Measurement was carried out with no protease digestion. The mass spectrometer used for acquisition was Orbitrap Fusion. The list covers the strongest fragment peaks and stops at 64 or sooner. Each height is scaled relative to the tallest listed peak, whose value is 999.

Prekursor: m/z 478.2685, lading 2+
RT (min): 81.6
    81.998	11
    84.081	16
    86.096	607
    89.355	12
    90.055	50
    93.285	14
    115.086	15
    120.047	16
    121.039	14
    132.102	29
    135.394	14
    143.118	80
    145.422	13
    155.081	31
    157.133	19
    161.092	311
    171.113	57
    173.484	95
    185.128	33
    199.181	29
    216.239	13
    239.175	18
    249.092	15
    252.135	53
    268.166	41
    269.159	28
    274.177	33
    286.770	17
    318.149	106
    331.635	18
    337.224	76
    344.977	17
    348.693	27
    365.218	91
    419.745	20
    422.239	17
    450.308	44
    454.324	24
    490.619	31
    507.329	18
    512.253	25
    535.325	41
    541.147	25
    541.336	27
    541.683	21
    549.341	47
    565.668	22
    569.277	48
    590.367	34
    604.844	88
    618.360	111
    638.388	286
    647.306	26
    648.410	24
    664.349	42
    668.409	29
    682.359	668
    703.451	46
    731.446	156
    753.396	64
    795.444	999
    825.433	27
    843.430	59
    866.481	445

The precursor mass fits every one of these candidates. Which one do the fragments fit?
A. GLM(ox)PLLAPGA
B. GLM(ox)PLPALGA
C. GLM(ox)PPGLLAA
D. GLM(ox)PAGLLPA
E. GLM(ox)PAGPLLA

The answer is C. Tally of matched b and y ions: 6 for A, 6 for B, 12 for C, 6 for D and 7 for E.

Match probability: 99%
Ions assigned:
86.096	imm(L/I)
90.055	y1
143.118	a2
155.081	PG internal
157.133	LA-CO internal
161.092	y2
171.113	b2
185.128	LA internal
252.135	PPG internal
268.166	PGL internal
274.177	y3
318.149	b3
365.218	PPGL internal
512.253	b5
541.336	y6
549.341	PPGLLA internal
569.277	b6
618.360	b7-CH4SO
638.388	y7
664.349	b7-H2O
682.359	b7
731.446	b8-CH4SO
795.444	b8
866.481	b9